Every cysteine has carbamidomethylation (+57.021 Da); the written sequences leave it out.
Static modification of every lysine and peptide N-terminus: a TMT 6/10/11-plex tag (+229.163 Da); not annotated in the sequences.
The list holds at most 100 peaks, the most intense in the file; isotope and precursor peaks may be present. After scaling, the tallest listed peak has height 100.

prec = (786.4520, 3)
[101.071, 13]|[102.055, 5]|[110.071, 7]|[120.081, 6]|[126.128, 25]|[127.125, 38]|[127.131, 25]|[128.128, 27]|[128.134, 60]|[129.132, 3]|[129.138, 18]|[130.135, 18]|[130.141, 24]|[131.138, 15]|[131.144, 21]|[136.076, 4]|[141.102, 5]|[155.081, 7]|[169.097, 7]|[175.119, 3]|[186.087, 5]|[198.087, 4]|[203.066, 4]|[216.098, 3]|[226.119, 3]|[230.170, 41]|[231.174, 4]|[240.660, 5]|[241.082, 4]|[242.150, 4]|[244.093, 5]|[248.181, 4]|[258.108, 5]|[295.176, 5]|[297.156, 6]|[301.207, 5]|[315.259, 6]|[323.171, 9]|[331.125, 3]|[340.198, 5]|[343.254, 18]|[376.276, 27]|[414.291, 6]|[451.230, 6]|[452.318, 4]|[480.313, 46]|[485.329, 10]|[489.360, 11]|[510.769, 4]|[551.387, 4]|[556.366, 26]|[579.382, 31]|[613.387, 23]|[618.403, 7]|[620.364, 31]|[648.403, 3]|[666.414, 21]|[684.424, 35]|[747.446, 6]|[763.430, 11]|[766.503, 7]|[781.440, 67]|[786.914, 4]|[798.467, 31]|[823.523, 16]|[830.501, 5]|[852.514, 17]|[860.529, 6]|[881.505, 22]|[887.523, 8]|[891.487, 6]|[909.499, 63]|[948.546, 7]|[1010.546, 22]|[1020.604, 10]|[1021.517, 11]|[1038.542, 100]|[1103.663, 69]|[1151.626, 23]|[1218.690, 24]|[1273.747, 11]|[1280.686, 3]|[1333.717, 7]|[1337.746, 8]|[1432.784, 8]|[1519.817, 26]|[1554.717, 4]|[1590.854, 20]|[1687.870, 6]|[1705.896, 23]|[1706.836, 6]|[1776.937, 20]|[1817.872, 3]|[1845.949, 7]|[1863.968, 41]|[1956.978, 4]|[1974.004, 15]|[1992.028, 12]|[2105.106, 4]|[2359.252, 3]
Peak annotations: 128.134 [reporter]; 230.170 [intact tag]; 127.125 [reporter]; 684.424 [b5+]; 620.364 [y3+]; 128.128 [reporter]; 376.276 [y1+]; 556.366 [y3-CH4SO+]; 126.128 [reporter]; 127.131 [reporter]; 130.141 [reporter]; 613.387 [b4+]; 666.414 [b5-H2O+]; 131.144 [reporter]; 130.135 [reporter]; 129.138 [reporter]; 852.514 [b7+]; 823.523 [y6-CH4SO+]; 131.138 [reporter]; 101.071 [imm Q]; 1273.747 [y11-CH4SO+]; 1020.604 [b9+]; 485.329 [b3+]; 1337.746 [y11+]; 887.523 [y6+]; 766.503 [y5-CH4SO+]; 414.291 [b2+]; 830.501 [y5+]; 301.207 [b1+]; 231.174 [intact tag iso1]; 129.132 [reporter]
Shortlist:
* ALAQAPAPAPGPAQGPLPM(+15.99)K: 0.99
Formula: C101[13C]8H179N25[15N]2O28S | Calculated mass: 2356.3343 Da | Matched intensity: 39% | Bonds covered: 11 of 19 | Protein: Specifically androgen-regulated gene protein (SARG, Q9BW04) | Location: 409-428 | Organism: Homo sapiens | Residues the ladder does not order: P6-A7, P8-A9, P10-Q14, P16-L17, P18-M19

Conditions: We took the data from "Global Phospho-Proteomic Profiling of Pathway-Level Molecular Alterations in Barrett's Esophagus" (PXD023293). Sample origin: Homo sapiens. The sample: material: esophageal biopsy; multiplexed: Barrett's esophagus, paired adjacent normal and non-Barrett's control biopsies. Proteins were digested with trypsin. Source instrument: Q Exactive HF-X. These are deconvoluted peaks, so an ion of higher charge, the precursor included, can appear at its 1+ m/z.